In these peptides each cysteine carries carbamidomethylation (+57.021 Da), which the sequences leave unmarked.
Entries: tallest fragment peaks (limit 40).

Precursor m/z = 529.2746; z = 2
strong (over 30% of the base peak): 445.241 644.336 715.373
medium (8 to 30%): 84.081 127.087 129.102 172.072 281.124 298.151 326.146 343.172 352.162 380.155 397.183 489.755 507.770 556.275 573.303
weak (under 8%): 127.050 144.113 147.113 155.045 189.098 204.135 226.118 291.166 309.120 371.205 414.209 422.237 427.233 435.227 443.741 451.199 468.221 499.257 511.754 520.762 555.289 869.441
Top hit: (carb)-GNKAAQPGSGK
Estimated probability: 0.90
Alternatives: GNK(carb)AAQPGSGK (confidence 0.05)
Elemental formula: C42H72N16O16; Mass error: +3.2 ppm; Share of listed intensity explained: 71%; From protein: Lupus La protein (SSB, P05455); Protein positions: 342-352; Order taken from the database: G1-N2, P7-G8
Marked peaks, assuming the first: imm(K-NH3) 84.081 | y1-H2O 129.102 | y1 147.113 | y2 204.135 | internal QP 226.118 | y3 291.166 | b6-H2O++ 298.151 | b3-NH3 326.146 | b3 343.172 | b4-NH3 397.183 | b4 414.209 | y9++ 422.237 | y5-H2O 427.233 | y5 445.241 | b5-NH3 468.221 | parent-NH3++ 520.762 | y6-H2O 555.289 | y6-NH3 556.275 | y6 573.303 | y7 644.336 | y8 715.373

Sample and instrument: The sample originates from Homo sapiens. Experimental condition: material: glioblastoma cell line cells. Acquired with HCD fragmentation.